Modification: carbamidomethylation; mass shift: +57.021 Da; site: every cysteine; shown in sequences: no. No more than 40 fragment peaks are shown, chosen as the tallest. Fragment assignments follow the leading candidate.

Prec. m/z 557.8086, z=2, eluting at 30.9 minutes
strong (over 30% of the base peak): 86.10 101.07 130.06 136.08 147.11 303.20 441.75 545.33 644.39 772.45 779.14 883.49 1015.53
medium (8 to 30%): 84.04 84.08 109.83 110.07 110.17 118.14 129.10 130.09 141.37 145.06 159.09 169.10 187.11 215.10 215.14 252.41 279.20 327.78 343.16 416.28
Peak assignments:
644.39 y6
86.10 immonium L/I
303.20 y3
101.07 immonium Q
147.11 y1
1015.53 y9
772.45 y7
441.75 y8-H2O^2
545.33 y5
84.08 immonium K-NH3
416.28 y4
129.10 y1-H2O
215.10 b2
130.09 y1-NH3
187.11 a2
343.16 b3
84.04 immonium E-H2O
Shortlist: {"VDQQVEIGVK": 0.99}
Monoisotopic mass: 1113.6030 Da; Precursor mass error: -0.3 ppm; Intensity explained: 66%; Cleavages seen: 8 of 9; Neutral mass: 1113.603 Da

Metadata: Sample organism: Paramecium tetraurelia. The protease used was trypsin. Analysis was carried out on timsTOF Pro 2.